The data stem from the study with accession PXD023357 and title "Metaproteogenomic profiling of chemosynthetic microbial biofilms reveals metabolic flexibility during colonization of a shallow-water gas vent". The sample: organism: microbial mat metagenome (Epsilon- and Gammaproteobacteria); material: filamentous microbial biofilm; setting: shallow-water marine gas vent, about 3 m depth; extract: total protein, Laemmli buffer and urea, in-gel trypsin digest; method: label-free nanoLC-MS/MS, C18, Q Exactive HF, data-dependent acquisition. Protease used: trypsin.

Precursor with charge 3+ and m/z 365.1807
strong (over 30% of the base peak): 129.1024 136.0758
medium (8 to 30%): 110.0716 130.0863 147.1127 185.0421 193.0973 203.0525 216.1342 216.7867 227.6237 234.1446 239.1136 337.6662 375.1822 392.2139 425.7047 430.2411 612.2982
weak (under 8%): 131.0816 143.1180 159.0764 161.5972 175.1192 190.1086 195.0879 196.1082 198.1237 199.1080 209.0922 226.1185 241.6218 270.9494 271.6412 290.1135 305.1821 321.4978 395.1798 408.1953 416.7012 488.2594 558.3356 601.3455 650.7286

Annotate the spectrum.
147.1127 [y1] | 234.1446 [y2] | 305.1821 [y3] | 392.2139 [y4] | 612.2982 [y6] | 375.1822 [y7^2] | 425.7047 [y8^2] | 241.6218 [b4^2] | 395.1798 [b7^2] | 129.1024 [y1-18] | 130.0863 [y1-17] | 416.7012 [y8-18^2] | 226.1185 [b2-18] | 216.1342 [a2] | 131.0816 [int. SA-28] | 159.0764 [int. SA] | 195.0879 [int. HG] | 239.1136 [int. TH] | 110.0716 [Imm-H] | 136.0758 [Imm-Y]

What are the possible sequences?
DKTHGYSASK (0.99)

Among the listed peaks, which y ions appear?
y1, y2, y3, y4, y6, y7 and y8.

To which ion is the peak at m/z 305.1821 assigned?
What appears at m/z 305.1821 is y3, namely the last 3 residues (ASK), charge 1+.